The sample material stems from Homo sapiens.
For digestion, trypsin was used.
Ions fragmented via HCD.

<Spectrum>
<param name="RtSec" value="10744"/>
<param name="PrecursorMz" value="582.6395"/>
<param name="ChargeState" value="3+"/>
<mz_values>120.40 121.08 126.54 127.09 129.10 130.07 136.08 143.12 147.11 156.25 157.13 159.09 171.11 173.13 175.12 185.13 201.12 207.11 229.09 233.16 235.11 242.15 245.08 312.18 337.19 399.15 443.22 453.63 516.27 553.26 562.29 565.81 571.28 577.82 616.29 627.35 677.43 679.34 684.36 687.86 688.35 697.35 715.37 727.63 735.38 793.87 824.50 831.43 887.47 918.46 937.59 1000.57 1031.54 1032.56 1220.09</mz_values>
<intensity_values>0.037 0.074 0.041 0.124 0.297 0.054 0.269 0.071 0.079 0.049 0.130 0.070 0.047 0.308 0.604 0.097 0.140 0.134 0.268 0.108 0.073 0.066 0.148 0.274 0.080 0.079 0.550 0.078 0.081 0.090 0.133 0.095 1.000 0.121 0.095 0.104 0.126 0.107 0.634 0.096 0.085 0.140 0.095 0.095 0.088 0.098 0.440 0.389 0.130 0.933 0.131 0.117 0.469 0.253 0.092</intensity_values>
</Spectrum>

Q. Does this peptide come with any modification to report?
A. Yes, carbamylation on the N-terminus.

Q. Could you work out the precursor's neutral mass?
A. M = (m/z − 1.00728) × 3 = 1744.897 Da.

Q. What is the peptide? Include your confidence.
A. (+43.01)-LSKEDVLSFIQMHR
Confidence: 99%

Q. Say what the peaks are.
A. y4 571.28, y7 918.46, y5 684.36, y1 175.12, y3 443.22, y8 1031.54, y6 831.43, int. LS-28 173.13, a1 129.10, y2 312.18, int. ED 245.08, b6-18 697.35, int. LS 201.12, int. SF-28 207.11, b5 616.29, y9^2 565.81, b6 715.37, y4-18 553.26, y8^2 516.27, int. SF 235.11, int. IQ 242.15